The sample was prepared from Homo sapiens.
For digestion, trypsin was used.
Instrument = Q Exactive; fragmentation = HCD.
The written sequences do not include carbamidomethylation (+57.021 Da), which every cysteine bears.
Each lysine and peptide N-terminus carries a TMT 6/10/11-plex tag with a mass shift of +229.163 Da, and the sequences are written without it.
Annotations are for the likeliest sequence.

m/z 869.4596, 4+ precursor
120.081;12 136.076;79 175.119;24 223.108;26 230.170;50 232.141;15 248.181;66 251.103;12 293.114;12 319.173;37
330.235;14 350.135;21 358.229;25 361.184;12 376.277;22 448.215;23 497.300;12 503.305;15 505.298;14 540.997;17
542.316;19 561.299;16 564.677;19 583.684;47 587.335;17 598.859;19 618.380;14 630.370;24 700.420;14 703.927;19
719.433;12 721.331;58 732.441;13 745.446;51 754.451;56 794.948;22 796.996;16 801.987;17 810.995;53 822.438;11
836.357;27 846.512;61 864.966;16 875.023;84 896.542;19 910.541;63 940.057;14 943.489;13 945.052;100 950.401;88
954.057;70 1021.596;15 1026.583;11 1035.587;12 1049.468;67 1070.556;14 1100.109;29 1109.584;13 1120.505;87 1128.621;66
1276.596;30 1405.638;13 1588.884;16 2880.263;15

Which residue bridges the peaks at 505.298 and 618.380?
The residue matching the gap of 113.082 is leucine or isoleucine (L/I), residue mass 113.084.

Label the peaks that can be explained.
y1 +R (175.119), y2 +G (232.141), y3 +S (319.173), y4 +E (448.215), y5 +I (561.299), y6 +C (721.331), y7 +D (836.357), y8 +N (950.401), y9 +V (1049.468), y10 +A (1120.505), y12 +GV (1276.596), y13 +E (1405.638), b1 +Q (358.229), b2 +F (505.298), b3 +L (618.380), b4 +T (719.433), b7^2 +AHR (542.316), b8^2 +L (598.859), b10^2 +PL (703.927), b11^2 +T (754.451), b11^3 (503.305), b12^2 +L (810.995), b12^3 (540.997), b13^2 +A (846.512), b13^3 (564.677), b14^2 +G (875.023), b14^3 (583.684), b15^2 +A (910.541), b16^2 +S (954.057), b17^2 +Y (1035.587), b18^2 +E (1100.109), b19^2 +G (1128.621), b11-H2O^2 (745.446), b12-H2O^2 (801.987), b16-H2O^2 (945.052), b17-H2O^2 (1026.583), a1 (330.235), int(SY-CO) (223.108), int(SY) (251.103), int(YE) (293.114), int(YEG) (350.135), Imm-F (120.081), Imm-Y (136.076), tag ion (230.170)

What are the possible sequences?
#1 QFLTAHRLPLTLAGASYEGVAVNDCIESGR (0.99)

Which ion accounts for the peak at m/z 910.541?
The annotation at m/z 910.541 is b15^2, which stands for the first 15 residues (QFLTAHRLPLTLAGA), charge 2+.

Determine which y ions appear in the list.
y1, y2, y3, y4, y5, y6, y7, y8, y9, y10, y12 and y13.

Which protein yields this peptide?
Protoporphyrinogen oxidase (PPOX, P50336), residues 435 to 464.